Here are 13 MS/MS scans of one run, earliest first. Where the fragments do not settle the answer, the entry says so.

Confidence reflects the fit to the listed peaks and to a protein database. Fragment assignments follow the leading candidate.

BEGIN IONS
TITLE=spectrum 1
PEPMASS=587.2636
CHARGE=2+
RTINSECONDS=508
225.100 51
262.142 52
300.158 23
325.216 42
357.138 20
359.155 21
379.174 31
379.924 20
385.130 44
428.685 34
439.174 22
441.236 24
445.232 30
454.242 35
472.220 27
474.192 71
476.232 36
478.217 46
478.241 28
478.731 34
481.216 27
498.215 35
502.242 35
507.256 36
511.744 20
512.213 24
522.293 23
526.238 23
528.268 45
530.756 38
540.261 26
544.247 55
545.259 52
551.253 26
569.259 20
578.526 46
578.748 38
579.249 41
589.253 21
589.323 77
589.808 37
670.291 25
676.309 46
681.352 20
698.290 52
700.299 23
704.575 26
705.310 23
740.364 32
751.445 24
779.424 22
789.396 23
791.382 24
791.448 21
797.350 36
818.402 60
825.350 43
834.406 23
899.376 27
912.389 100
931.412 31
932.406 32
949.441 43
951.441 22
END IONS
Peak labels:
* 225.10 = b(2)+
* 262.14 = y(2)+
* 300.16 = internal-AEV
* 357.14 = a(3)+
* 359.16 = y(3)-H2O+
* 385.13 = b(3)+
* 476.23 = y(4)+
* 498.22 = b(4)+
* 511.74 = b(9)-H2O++
* 569.26 = b(5)+
* 578.75 = precursor-NH3++
* 579.25 = precursor-NH3++ iso1
* 676.31 = y(6)+
* 698.29 = b(6)+
* 789.40 = y(7)+
* 797.35 = b(7)+
* 912.39 = b(8)+
* 931.41 = y(8)-H2O+
* 932.41 = y(8)-NH3+
* 949.44 = y(8)+
Match: SHC(+57.02)IAEVDKD
Certainty: almost certain, 99%
Mass error: -0.5 ppm

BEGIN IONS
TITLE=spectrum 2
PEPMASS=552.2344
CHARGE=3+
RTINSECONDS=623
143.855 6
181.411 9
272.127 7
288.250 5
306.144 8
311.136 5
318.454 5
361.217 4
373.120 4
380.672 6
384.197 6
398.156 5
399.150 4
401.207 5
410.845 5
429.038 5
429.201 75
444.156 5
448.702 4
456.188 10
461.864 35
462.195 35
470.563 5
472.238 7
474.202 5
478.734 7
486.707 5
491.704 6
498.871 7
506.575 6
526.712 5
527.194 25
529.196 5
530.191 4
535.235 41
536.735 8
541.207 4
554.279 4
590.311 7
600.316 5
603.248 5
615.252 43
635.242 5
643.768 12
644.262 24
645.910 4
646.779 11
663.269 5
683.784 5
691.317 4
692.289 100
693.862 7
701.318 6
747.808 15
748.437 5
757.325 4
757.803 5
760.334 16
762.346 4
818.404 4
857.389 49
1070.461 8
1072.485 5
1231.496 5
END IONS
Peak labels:
* 272.13 = b(2)+
* 373.12 = internal-C(+57.02)PD
* 380.67 = y(5)++
* 429.20 = y(6)++
* 444.16 = internal-EPGC(+57.02)
* 461.86 = y(11)+++
* 462.20 = y(11)+++ iso1
* 486.71 = y(7)++
* 527.19 = internal-PGC(+57.02)PD
* 535.24 = y(8)++
* 615.25 = y(9)++
* 635.24 = y(10)-NH3++
* 643.77 = y(10)++
* 683.78 = y(11)-NH3++
* 692.29 = y(11)++
* 747.81 = y(12)-H2O++
* 760.33 = y(5)+
* 857.39 = y(6)+
Match: (+43.01)-VEPGC(+57.02)PDPC(+57.02)KHC(+57.02)R
Certainty: highly likely, 85%
Mass error: +0.2 ppm

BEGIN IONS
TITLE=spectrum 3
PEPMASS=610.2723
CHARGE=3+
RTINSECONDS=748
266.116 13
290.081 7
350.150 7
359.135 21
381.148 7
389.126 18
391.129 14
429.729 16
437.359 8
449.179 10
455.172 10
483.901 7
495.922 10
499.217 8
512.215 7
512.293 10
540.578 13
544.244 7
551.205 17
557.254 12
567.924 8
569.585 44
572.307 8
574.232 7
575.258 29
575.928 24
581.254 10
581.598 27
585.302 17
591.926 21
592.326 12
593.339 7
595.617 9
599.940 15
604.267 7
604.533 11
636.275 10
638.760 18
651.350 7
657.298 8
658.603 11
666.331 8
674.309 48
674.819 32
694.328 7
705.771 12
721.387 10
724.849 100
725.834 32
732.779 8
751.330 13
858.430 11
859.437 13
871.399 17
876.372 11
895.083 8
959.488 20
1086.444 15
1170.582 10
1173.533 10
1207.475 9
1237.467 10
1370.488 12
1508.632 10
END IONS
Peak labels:
* 381.15 = b(3)+
* 391.13 = internal-TC(+57.02)E
* 585.30 = y(11)-H2O++
* 592.33 = y(6)+
* 604.27 = precursor-H2O+++
* 638.76 = b(11)-H2O++
* 674.31 = y(12)++
* 724.85 = y(13)++
* 732.78 = b(13)-H2O++
* 858.43 = y(8)+
* 959.49 = y(9)+
* 1170.58 = y(11)-NH3+
* 1237.47 = b(10)+
Match: (+43.01)-SSYTC(+57.02)EVTHEGSTVTK
Certainty: less likely, 35%

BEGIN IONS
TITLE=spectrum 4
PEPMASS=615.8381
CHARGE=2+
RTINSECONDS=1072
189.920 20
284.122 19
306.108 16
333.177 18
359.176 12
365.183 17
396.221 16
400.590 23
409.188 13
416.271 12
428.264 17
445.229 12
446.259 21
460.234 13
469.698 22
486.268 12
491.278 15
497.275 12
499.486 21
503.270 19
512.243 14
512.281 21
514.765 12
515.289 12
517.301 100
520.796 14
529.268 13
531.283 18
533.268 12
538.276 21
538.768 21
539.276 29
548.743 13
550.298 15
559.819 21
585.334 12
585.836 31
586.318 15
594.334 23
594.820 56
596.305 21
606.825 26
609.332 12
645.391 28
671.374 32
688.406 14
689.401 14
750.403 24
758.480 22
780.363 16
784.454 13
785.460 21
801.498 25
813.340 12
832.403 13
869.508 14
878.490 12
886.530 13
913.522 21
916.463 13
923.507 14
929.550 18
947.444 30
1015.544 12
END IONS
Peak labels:
* 284.12 = b(3)-H2O+
* 333.18 = y(3)+
* 446.26 = y(4)+
* 517.30 = y(5)+
* 520.80 = y(9)-H2O++
* 606.83 = precursor-H2O++
* 671.37 = y(6)-NH3+
* 688.41 = y(6)+
* 784.45 = y(7)-NH3+
* 801.50 = y(7)+
* 929.55 = y(8)+
Match: ATEQLK(+43.01)ALGEK
Certainty: more likely than not, 70%
Runners-up: (+43.01)-ATEQLKALGEK [less likely, 15%]
Same sequence; the site is what is uncertain.

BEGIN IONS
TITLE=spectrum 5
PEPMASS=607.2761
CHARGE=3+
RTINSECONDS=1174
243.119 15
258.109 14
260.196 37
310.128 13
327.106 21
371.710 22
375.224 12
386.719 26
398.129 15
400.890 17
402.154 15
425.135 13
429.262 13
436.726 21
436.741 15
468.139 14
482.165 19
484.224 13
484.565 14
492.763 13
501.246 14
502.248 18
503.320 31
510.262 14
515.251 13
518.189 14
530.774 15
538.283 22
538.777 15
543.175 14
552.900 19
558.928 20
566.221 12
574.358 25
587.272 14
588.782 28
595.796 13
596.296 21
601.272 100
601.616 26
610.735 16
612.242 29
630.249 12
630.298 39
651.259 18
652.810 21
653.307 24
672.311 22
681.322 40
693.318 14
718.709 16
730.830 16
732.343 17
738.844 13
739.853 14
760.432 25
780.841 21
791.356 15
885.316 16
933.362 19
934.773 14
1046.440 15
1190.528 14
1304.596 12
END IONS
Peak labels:
* 260.20 = y(2)+
* 371.71 = y(6)-H2O++
* 375.22 = y(3)+
* 436.73 = y(7)-NH3++
* 501.25 = y(8)-NH3++
* 503.32 = y(4)+
* 538.28 = y(9)++
* 574.36 = y(5)+
* 587.27 = y(10)-NH3++
* 595.80 = y(10)++
* 601.27 = precursor-H2O+++
* 612.24 = b(6)-H2O+
* 630.25 = b(6)+
* 652.81 = y(11)++
* 653.31 = y(11)++ iso1
* 672.31 = y(12)-H2O++
* 681.32 = y(12)++
* 738.84 = y(13)++
* 760.43 = y(6)+
* 780.84 = y(14)-NH3++
* 1304.60 = y(11)+
Match: QNTDGNN(+0.98)GEEWAKDLK
Certainty: highly likely, 90%
Mass error: +2.4 ppm

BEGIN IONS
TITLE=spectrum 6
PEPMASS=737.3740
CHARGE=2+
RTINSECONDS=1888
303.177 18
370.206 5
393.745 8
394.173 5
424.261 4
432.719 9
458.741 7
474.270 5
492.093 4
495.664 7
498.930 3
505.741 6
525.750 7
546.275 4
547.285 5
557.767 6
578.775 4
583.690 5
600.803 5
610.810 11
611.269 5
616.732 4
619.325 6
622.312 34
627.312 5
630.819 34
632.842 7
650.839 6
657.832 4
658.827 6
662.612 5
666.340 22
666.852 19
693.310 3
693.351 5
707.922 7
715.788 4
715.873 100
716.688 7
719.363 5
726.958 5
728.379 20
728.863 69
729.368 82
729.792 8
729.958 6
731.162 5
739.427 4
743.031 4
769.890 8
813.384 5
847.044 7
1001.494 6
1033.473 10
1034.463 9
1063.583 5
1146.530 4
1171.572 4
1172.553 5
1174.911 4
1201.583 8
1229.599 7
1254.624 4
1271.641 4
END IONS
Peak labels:
* 303.18 = y(3)+
* 432.72 = y(7)++
* 525.75 = y(9)++
* 630.82 = y(11)++
* 666.34 = y(12)++
* 728.86 = precursor-NH3++
* 729.37 = precursor-NH3++ iso1
* 1033.47 = y(9)-NH3+
* 1171.57 = b(10)+
Match: (+43.01)-VAPLGEEFREGAR
Certainty: less likely, 35%

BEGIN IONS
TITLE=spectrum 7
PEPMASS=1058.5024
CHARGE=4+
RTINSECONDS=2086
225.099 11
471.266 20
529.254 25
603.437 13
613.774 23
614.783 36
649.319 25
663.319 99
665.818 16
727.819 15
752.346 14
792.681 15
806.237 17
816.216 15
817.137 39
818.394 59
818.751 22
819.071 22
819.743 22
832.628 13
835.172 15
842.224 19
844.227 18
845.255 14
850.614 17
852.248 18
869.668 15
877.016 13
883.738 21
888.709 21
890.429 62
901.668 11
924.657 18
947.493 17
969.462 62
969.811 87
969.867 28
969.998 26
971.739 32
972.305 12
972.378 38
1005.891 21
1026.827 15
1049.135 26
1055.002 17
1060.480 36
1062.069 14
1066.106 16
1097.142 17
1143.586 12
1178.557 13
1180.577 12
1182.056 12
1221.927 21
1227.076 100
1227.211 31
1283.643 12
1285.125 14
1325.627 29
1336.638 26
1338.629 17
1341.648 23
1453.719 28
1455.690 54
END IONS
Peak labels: no assignments
Match: no reliable match

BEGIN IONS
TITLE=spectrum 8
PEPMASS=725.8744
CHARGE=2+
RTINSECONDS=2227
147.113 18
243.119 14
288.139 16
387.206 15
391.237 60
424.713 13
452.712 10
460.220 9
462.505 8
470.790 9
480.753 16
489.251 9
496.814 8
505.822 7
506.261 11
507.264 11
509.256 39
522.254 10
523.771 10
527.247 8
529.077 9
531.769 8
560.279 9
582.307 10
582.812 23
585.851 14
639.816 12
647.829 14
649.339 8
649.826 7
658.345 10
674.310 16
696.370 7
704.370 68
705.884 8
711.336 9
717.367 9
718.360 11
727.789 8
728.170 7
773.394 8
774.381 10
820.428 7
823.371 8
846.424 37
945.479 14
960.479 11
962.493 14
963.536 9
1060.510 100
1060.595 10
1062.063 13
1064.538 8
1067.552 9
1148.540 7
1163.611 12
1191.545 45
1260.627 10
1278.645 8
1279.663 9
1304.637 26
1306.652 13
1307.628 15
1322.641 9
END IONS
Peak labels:
* 147.11 = y(1)+
* 288.14 = b(2)+
* 387.21 = b(3)+
* 391.24 = y(3)+
* 480.75 = y(8)-NH3++
* 489.25 = y(8)++
* 506.26 = y(4)+
* 522.25 = b(9)-NH3++
* 523.77 = y(9)-H2O++
* 582.31 = y(10)++
* 647.83 = y(11)++
* 717.37 = b(6)+
* 846.42 = b(7)+
* 945.48 = b(8)+
* 960.48 = y(8)-NH3+
* 1060.51 = b(9)+
* 1064.54 = y(9)+
* 1163.61 = y(10)+
* 1191.55 = b(10)+
* 1304.64 = b(11)+
Match: (+43.01)-IMVSRSEVDMLK
Certainty: highly likely, 85%
Mass error: +1.6 ppm

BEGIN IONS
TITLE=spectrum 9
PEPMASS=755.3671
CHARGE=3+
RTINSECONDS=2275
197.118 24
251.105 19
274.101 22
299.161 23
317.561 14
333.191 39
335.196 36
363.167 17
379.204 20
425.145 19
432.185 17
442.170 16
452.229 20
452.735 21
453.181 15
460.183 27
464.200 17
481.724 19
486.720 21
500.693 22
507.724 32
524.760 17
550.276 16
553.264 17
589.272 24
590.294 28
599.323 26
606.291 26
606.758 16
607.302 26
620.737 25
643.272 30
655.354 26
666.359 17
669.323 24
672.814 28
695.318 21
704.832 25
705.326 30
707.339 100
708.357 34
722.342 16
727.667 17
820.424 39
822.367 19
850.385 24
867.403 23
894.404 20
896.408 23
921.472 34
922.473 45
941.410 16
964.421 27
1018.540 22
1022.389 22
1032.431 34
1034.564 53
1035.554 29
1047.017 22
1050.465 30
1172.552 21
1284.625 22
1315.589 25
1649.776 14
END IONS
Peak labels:
* 333.19 = y(2)+
* 432.19 = a(4)+
* 442.17 = b(4)-H2O+
* 452.23 = y(8)-H2O++
* 452.74 = y(8)-H2O++ iso1
* 460.18 = b(4)+
* 481.72 = b(9)-H2O++
* 589.27 = y(5)-NH3+
* 599.32 = y(10)++
* 606.29 = y(5)+
* 606.76 = b(11)-H2O++
* 707.34 = y(6)+
* 820.42 = y(7)+
* 822.37 = b(7)+
* 921.47 = y(8)+
* 1034.56 = y(9)+
* 1047.02 = y(19)++
* 1050.47 = b(10)-NH3+
* 1284.63 = y(11)+
Match: (+43.01)-QSNSKYAASSYLTLTGSEWK
Certainty: highly likely, 85%
Mass error: +1.7 ppm

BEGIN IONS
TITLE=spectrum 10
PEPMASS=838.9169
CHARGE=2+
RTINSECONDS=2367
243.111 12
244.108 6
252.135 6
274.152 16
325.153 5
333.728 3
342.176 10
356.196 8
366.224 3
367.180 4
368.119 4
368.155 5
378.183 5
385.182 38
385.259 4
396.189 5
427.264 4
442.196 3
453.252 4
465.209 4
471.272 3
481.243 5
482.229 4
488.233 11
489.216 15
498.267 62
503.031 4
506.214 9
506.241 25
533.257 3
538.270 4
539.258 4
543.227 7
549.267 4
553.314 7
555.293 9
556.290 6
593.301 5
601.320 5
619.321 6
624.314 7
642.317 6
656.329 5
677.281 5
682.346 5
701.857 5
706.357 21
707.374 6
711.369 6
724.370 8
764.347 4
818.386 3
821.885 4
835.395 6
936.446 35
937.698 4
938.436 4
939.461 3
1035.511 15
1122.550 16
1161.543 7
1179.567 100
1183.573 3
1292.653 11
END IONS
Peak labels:
* 243.11 = internal-NQ
* 367.18 = b(3)-H2O+
* 368.16 = b(3)-NH3+
* 378.18 = y(3)+
* 385.18 = b(3)+
* 481.24 = b(4)-NH3+
* 488.23 = y(4)-H2O+
* 489.22 = y(4)-NH3+
* 498.27 = b(4)+
* 506.24 = y(4)+
* 538.27 = b(5)-NH3+
* 555.29 = b(5)+
* 619.32 = y(5)+
* 624.31 = b(6)-H2O+
* 642.32 = b(6)+
* 701.86 = y(13)-H2O++
* 706.36 = y(6)+
* 724.37 = b(7)-NH3+
* 818.39 = y(7)-NH3+
* 835.40 = y(7)+
* 936.45 = y(8)+
* 1035.51 = y(9)+
* 1122.55 = y(10)+
* 1161.54 = y(11)-H2O+
* 1179.57 = y(11)+
* 1292.65 = y(12)+
Match: (+43.01)-VNQIGSVTESLQAC(+57.02)K
Certainty: more likely than not, 75%
Runners-up: (+43.01)-VNQIGSVTESIQAC(+57.02)K [less likely, 10%]
Leucine and isoleucine cannot be told apart here.

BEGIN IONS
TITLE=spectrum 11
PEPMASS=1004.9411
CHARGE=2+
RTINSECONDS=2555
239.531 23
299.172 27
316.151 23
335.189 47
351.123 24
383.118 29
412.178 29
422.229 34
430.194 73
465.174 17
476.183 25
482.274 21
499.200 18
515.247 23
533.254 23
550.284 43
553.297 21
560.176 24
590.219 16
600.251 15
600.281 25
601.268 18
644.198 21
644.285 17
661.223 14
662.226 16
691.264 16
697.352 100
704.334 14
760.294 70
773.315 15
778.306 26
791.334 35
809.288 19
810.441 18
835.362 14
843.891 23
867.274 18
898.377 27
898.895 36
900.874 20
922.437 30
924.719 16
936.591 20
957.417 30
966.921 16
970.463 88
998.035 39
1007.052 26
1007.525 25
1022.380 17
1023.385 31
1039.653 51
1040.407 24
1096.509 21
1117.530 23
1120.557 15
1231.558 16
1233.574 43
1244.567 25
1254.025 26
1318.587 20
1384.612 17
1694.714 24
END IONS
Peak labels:
* 316.15 = internal-VTD
* 335.19 = y(3)+
* 412.18 = b(4)-H2O+
* 422.23 = y(4)+
* 430.19 = b(4)+
* 533.25 = y(5)-NH3+
* 550.28 = y(5)+
* 590.22 = b(5)+
* 691.26 = b(6)+
* 697.35 = y(6)+
* 760.29 = b(7)-H2O+
* 778.31 = b(7)+
* 810.44 = y(7)+
* 898.38 = y(15)++
* 970.46 = y(8)+
* 1022.38 = b(9)-NH3+
* 1117.53 = y(9)+
* 1231.56 = y(10)+
* 1318.59 = y(11)+
* 1694.71 = y(14)+
Match: (+43.01)-AVTDC(+57.02)TSNFC(+57.02)LFQSTSK
Certainty: highly likely, 90%
Mass error: +0.5 ppm

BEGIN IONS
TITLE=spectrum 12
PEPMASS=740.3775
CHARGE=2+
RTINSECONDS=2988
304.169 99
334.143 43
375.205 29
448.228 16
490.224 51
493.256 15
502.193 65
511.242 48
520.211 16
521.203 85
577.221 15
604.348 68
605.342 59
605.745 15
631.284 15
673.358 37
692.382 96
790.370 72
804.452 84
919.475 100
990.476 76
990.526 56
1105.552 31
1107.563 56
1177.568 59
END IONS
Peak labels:
* 304.17 = b(2)+
* 334.14 = internal-FAD
* 375.21 = b(3)+
* 490.22 = b(4)+
* 604.35 = y(6)+
* 673.36 = y(7)-H2O+
* 804.45 = y(8)+
* 919.48 = y(9)+
* 990.53 = y(10)+
* 1105.55 = y(11)+
Match: (+43.01)-IFADADLSGITGTR
Certainty: about even, 40%

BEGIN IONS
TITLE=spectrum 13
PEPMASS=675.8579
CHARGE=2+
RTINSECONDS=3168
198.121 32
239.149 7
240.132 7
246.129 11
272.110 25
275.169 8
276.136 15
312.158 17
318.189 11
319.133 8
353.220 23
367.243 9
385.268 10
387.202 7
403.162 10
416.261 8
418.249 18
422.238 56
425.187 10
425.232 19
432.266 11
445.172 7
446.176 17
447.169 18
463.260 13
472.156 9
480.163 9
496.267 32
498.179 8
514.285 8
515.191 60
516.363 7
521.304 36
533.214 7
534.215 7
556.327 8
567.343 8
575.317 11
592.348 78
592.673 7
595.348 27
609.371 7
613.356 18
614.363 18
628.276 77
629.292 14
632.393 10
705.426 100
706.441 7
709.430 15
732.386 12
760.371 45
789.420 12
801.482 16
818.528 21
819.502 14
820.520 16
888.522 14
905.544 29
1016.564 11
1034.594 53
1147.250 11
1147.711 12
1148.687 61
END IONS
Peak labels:
* 275.17 = y(2)+
* 276.14 = internal-FQ
* 353.22 = y(6)++
* 422.24 = y(3)+
* 446.18 = b(3)+
* 515.19 = b(4)-H2O+
* 521.30 = y(4)+
* 575.32 = y(5)-NH3+
* 592.35 = y(5)+
* 628.28 = b(5)-H2O+
* 705.43 = y(6)+
* 801.48 = y(7)-NH3+
* 818.53 = y(7)+
* 888.52 = y(8)-NH3+
* 905.54 = y(8)+
* 1016.56 = y(9)-H2O+
* 1034.59 = y(9)+
Match: (+43.01)-C(+57.02)IESLIAVFQK
Certainty: highly likely, 90%
Mass error: -0.1 ppm

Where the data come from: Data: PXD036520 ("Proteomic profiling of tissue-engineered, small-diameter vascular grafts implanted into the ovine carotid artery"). Species: Ovis aries. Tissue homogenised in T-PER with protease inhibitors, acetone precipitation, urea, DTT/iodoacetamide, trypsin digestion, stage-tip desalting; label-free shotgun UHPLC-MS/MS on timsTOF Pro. Digest: trypsin. What were the spectra measured on? timsTOF Pro.